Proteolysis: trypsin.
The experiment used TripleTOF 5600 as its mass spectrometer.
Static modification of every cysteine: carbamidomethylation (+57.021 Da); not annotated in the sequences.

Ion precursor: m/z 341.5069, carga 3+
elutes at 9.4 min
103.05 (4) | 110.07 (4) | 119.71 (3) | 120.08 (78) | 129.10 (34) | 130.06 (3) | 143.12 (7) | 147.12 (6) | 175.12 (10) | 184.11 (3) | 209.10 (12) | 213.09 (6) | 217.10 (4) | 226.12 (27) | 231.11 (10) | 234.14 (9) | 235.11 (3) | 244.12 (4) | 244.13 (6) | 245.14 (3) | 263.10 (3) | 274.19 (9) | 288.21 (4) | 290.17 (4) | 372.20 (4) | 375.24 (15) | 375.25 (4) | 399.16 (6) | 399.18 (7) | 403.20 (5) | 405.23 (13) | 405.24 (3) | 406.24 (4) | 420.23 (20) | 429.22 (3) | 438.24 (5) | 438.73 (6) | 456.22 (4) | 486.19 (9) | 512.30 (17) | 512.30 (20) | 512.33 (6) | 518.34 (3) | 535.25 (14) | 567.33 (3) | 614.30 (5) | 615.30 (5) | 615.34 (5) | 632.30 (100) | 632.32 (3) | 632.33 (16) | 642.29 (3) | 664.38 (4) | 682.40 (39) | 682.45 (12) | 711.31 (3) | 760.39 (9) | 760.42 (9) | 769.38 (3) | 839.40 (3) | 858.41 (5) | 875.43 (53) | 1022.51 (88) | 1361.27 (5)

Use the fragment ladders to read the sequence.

The precursor sits at m/z 341.5069 with charge 3+, so the neutral mass is 1021.499 Da.

y series, C-terminal residue first, counted from water plus a proton (19.018):
y2 234.14: +215.12 = a mass that would fit K + S
y3 420.23: +186.09 = W
y4 535.25: +115.02 = D
y5 632.30: +97.05 = P
y6 760.39: +128.09 = K
y7 875.43: +115.04 = D
Spacing between the final y ion and MH+: 147.08 = F

Together the steps give FDKPDW[215.12], with each open stretch written as its mass.

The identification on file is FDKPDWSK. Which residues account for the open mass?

SK accounts for the 215.12 gap (calc. 215.127).
Peptide mass: 1021.487 Da (calculated).

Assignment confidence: 99%
Peaks accounted for:
120.08 → immonium F
129.10 → y1-H2O
234.14 → y2
235.11 → a2
263.10 → b2
372.20 → y6-NH3++
399.16 → int. PDW
403.20 → y3-NH3
420.23 → y3
429.22 → y7-H2O++
535.25 → y4
614.30 → y5-H2O
632.30 → y5
760.39 → y6
858.41 → y7-NH3
875.43 → y7